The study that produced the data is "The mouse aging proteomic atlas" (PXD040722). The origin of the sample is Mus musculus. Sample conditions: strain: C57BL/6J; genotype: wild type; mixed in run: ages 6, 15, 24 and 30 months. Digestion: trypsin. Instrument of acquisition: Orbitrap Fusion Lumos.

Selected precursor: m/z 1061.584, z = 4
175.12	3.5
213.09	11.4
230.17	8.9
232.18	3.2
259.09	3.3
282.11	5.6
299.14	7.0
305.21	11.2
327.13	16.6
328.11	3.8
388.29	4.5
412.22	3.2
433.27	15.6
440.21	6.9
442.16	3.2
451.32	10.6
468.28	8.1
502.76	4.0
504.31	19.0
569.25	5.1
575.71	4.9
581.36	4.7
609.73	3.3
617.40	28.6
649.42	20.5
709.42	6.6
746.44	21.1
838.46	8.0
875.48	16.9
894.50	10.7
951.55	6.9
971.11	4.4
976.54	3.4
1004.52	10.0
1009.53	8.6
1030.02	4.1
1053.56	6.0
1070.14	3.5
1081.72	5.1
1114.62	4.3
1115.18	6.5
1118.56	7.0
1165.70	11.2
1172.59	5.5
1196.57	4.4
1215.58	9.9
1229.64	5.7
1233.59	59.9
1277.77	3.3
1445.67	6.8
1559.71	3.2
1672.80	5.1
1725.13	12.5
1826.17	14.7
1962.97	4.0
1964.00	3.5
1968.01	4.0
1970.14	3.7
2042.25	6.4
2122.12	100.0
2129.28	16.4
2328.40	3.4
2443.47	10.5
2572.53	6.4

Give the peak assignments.
451.32 -> y1; 649.42 -> y3; 1081.72 -> y4; 1725.13 -> y7; 575.71 -> y7+++; 1826.17 -> y8; 971.11 -> y9++; 2042.25 -> y10; 2129.28 -> y11; 433.27 -> b1; 504.31 -> b2; 617.40 -> b3; 746.44 -> b4; 875.48 -> b5; 1004.52 -> b6; 1118.56 -> b8; 1233.59 -> b9; 1445.67 -> b11; 1559.71 -> b12; 1672.80 -> b13; 1215.58 -> b9-H2O; 213.09 -> internal-DP; 259.09 -> internal-EE; 327.13 -> internal-PDN; 328.11 -> internal-DPD; 440.21 -> internal-PDNI; 442.16 -> internal-DPDN; 569.25 -> internal-PDNIE; 305.21 -> whole tag

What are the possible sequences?
[TMTpro]-QAIEEEGGDPDNIELTVSTDTPNK[TMTpro]K[TMTpro]PTK[TMTpro] (prob. 99%)

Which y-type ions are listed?
y1, y3, y4, y7, y8, y9, y10 and y11.

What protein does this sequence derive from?
SAFB-like transcription modulator (Sltm, Q8CH25), residues 54 to 81.

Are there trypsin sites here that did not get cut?
1 skipped, after K24.